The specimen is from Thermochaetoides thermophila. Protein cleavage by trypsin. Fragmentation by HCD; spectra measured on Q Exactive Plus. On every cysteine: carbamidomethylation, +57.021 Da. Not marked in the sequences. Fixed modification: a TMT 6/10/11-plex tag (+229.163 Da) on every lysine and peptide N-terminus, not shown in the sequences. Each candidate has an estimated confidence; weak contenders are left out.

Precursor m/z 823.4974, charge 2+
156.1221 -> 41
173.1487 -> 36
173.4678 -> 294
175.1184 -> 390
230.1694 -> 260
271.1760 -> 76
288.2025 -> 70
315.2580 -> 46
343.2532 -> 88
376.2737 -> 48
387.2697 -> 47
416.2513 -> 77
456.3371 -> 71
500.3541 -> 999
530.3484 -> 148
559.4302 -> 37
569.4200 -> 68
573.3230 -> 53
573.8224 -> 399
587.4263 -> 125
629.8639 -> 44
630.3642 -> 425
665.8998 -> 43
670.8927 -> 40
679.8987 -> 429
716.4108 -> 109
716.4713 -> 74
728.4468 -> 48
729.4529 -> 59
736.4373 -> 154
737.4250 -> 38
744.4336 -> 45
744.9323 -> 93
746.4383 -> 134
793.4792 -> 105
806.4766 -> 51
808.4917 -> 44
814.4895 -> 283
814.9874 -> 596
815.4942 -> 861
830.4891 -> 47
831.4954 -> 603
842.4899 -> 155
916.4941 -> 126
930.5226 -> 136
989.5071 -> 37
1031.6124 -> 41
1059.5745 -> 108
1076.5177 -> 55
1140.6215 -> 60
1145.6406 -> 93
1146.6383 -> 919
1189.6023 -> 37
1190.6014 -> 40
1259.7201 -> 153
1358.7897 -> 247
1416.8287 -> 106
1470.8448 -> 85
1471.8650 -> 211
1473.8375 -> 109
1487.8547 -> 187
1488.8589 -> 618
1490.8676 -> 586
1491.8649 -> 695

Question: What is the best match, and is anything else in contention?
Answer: KEDLSDLVIR (99%)

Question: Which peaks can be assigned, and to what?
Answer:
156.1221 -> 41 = unassigned
173.1487 -> 36 = unassigned
173.4678 -> 294 = unassigned
175.1184 -> 390 = y1
230.1694 -> 260 = tag ion
271.1760 -> 76 = y2-NH3
288.2025 -> 70 = y2
315.2580 -> 46 = unassigned
343.2532 -> 88 = unassigned
376.2737 -> 48 = unassigned
387.2697 -> 47 = y3
416.2513 -> 77 = unassigned
456.3371 -> 71 = unassigned
500.3541 -> 999 = y4
530.3484 -> 148 = unassigned
559.4302 -> 37 = a1
569.4200 -> 68 = unassigned
573.3230 -> 53 = unassigned
573.8224 -> 399 = b6++
587.4263 -> 125 = b1
629.8639 -> 44 = unassigned
630.3642 -> 425 = b7++
665.8998 -> 43 = unassigned
670.8927 -> 40 = b8-H2O++
679.8987 -> 429 = b8++
716.4108 -> 109 = unassigned
716.4713 -> 74 = b2
728.4468 -> 48 = unassigned
729.4529 -> 59 = unassigned
736.4373 -> 154 = b9++
737.4250 -> 38 = unassigned
744.4336 -> 45 = unassigned
744.9323 -> 93 = unassigned
746.4383 -> 134 = unassigned
793.4792 -> 105 = unassigned
806.4766 -> 51 = unassigned
808.4917 -> 44 = unassigned
814.4895 -> 283 = parent-H2O++
814.9874 -> 596 = parent-NH3++
815.4942 -> 861 = y7
830.4891 -> 47 = unassigned
831.4954 -> 603 = b3
842.4899 -> 155 = unassigned
916.4941 -> 126 = unassigned
930.5226 -> 136 = y8
989.5071 -> 37 = unassigned
1031.6124 -> 41 = b5
1059.5745 -> 108 = y9
1076.5177 -> 55 = unassigned
1140.6215 -> 60 = unassigned
1145.6406 -> 93 = unassigned
1146.6383 -> 919 = b6
1189.6023 -> 37 = unassigned
1190.6014 -> 40 = unassigned
1259.7201 -> 153 = b7
1358.7897 -> 247 = b8
1416.8287 -> 106 = unassigned
1470.8448 -> 85 = unassigned
1471.8650 -> 211 = b9
1473.8375 -> 109 = unassigned
1487.8547 -> 187 = unassigned
1488.8589 -> 618 = unassigned
1490.8676 -> 586 = unassigned
1491.8649 -> 695 = unassigned